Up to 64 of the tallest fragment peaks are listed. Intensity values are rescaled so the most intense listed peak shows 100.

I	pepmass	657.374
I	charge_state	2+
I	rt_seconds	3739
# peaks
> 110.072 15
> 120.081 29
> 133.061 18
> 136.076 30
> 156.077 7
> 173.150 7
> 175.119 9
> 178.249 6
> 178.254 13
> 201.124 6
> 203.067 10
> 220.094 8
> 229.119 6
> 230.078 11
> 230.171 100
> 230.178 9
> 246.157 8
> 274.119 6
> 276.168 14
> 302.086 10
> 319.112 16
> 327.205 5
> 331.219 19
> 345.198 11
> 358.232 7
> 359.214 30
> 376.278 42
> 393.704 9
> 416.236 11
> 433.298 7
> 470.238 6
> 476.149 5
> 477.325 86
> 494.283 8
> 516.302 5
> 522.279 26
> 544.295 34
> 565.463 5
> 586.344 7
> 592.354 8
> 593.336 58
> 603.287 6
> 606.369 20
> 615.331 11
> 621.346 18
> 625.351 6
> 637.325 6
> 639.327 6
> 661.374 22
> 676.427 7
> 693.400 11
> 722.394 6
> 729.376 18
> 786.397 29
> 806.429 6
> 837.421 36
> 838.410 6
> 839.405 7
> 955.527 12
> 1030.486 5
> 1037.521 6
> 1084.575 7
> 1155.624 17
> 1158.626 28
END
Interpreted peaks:
- 376.278: y1 +K[TMT6plex]
- 477.325: y2 +T
- 592.354: y3 +D
- 693.400: y4 +T
- 955.527: y6 +YV
- 359.214: b1 +[TMT6plex]-E
- 522.279: b2 +Y
- 621.346: b3 +V
- 722.394: b4 +T
- 837.421: b5 +D
- 331.219: a1
- 494.283: a2
- 136.076: imm. Y
- 230.171: intact tag
Match: [TMT6plex]-EYVTDTK[TMT6plex]
Assignment confidence: confident
Close rivals: none
Mods: a TMT 6/10/11-plex tag on the N-terminus and a TMT 6/10/11-plex tag on K7
Monoisotopic mass: 1312.7280 Da
Backbone bonds with an ion: 6 of 6
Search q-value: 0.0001
Order not shown by the fragments: none

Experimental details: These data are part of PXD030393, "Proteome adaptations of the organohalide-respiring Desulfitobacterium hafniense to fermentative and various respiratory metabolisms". The analysed material came from Desulfitobacterium hafniense DCB-2. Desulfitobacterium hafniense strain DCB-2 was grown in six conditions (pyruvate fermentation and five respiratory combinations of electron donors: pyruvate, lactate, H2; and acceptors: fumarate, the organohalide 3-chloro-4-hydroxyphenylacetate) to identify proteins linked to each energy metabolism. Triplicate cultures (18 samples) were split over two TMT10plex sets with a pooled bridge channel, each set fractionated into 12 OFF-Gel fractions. Conditions of this sample: strain: DCB-2; material: cells; extract: OFF-Gel peptide fraction; fraction: 01. Protease for the digest: trypsin. The mass spectrometer used was Orbitrap Fusion Lumos, with HCD as the fragmentation method.